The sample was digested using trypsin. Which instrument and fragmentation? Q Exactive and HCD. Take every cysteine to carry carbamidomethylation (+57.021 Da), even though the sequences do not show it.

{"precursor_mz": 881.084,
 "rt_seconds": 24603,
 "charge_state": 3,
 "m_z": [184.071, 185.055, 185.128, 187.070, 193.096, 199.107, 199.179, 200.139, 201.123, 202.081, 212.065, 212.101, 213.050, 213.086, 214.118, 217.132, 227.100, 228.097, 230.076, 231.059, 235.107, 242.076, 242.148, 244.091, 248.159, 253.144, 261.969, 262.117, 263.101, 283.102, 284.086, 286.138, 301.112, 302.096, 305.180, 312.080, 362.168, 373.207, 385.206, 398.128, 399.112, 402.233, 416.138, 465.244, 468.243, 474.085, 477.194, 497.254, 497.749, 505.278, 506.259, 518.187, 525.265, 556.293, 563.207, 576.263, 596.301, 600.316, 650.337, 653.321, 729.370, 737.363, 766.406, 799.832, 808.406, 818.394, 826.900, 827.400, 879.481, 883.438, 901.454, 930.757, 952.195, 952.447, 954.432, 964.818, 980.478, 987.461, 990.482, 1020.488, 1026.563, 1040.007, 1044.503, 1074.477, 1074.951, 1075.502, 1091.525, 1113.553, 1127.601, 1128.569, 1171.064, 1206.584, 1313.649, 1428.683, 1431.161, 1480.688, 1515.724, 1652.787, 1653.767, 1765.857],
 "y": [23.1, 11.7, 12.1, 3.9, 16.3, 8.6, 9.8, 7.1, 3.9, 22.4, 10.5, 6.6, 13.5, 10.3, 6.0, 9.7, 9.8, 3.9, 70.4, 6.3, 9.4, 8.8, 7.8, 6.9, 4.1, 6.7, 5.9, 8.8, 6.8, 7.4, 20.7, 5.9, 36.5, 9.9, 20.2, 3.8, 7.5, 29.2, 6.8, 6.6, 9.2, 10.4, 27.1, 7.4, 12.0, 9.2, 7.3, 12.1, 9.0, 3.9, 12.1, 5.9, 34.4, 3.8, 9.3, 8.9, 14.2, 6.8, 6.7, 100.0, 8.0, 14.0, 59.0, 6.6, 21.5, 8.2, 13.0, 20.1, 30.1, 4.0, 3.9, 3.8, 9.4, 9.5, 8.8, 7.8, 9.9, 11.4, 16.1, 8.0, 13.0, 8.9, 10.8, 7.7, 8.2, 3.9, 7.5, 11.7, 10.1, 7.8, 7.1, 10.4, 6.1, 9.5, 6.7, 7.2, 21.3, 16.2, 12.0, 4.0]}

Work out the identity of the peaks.
mz,ion
187.070,internal DA
202.081,a2
212.065,b2-H2O
213.050,b2-NH3
230.076,b2
235.107,internal DF-CO
242.148,internal LGA
248.159,y2
263.101,internal DF
283.102,b3-H2O
284.086,b3-NH3
301.112,b3
302.096,internal DAD
305.180,y3
362.168,internal DFV
398.128,b4-H2O
399.112,b4-NH3
416.138,b4
465.244,internal DVIH
468.243,y4
477.194,internal DFVD
525.265,y5
563.207,b5
596.301,y6
653.321,y7
766.406,y8
799.832,b15-NH3(2+)
826.900,y16(2+)
827.400,y16(2+) iso1
879.481,y9
883.438,y17(2+)
990.482,y19(2+)
1026.563,y10
1040.007,y20(2+)
1113.553,y21(2+)
1127.601,y11
1171.064,y22(2+)
1206.584,y23(2+)
1428.683,y14
1515.724,y15
1652.787,y16
1765.857,y17

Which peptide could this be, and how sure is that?
- NDADFVDVIHSDADTFLLGAGYGTK, probability 99%

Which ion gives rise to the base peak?
The signal at m/z 653.321 corresponds to y7, namely the last 7 residues (GAGYGTK), charge 1+.

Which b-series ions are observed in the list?
b2, b3, b4 and b5.

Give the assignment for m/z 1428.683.
The ion at m/z 1428.683 is y14, corresponding to the last 14 residues (DADTFLLGAGYGTK), charge 1+.